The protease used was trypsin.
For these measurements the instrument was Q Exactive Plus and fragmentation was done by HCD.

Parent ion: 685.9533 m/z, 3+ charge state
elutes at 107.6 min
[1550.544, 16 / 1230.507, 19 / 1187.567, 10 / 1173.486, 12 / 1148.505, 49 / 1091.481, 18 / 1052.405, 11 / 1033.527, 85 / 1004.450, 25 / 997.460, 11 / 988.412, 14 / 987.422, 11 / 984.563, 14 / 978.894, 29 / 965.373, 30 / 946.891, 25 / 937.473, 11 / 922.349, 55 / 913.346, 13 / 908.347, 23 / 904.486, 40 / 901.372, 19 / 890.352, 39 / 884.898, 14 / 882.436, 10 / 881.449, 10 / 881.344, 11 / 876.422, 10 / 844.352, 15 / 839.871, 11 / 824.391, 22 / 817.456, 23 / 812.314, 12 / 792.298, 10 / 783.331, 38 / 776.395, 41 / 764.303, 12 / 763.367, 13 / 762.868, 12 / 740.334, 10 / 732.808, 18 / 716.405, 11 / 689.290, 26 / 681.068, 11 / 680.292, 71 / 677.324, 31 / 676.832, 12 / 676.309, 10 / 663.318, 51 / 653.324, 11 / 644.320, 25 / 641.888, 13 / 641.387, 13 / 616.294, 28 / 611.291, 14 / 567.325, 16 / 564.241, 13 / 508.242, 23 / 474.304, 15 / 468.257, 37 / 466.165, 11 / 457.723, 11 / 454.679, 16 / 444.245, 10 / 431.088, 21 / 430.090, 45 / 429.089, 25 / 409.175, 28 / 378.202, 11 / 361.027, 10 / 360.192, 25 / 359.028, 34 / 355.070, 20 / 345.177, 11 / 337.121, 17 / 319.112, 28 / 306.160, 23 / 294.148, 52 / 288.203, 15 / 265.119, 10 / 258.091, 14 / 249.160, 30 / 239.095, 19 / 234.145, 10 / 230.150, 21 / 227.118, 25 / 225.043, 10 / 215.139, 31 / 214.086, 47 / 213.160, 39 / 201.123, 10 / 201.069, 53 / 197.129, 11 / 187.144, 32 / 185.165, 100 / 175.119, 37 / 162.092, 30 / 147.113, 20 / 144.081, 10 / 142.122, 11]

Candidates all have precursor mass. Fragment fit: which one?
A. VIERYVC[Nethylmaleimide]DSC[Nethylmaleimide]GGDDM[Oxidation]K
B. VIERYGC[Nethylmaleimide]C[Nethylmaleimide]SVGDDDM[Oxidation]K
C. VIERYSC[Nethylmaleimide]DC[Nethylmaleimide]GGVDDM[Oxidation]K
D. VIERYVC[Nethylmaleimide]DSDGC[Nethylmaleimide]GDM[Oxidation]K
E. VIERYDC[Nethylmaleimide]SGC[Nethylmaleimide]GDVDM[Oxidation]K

Answer: E
Looking at matched b and y ions, we get 6 for A, 6 for B, 9 for C, 6 for D and 16 for E.

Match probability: 99%
Fragment ions: 147.11 y1, 294.15 y2, 409.18 y3, 508.24 y4, 680.29 y6, 908.35 y7, 454.68 y7(2+), 965.37 y8, 1052.41 y9, 922.35 y14(2+), 978.89 y15(2+), 213.16 b2, 776.40 b6, 1004.45 b7, 1091.48 b8, 1148.51 b9, 230.15 y2-CH4SO, 345.18 y3-CH4SO, 444.25 y4-CH4SO, 616.29 y6-CH4SO, 844.35 y7-CH4SO, 901.37 y8-CH4SO, 890.35 y14-CH4SO(2+), 913.35 y14-H2O(2+), 946.89 y15-CH4SO(2+), 987.42 b7-NH3, 185.17 a2, 564.24 int(ERYD)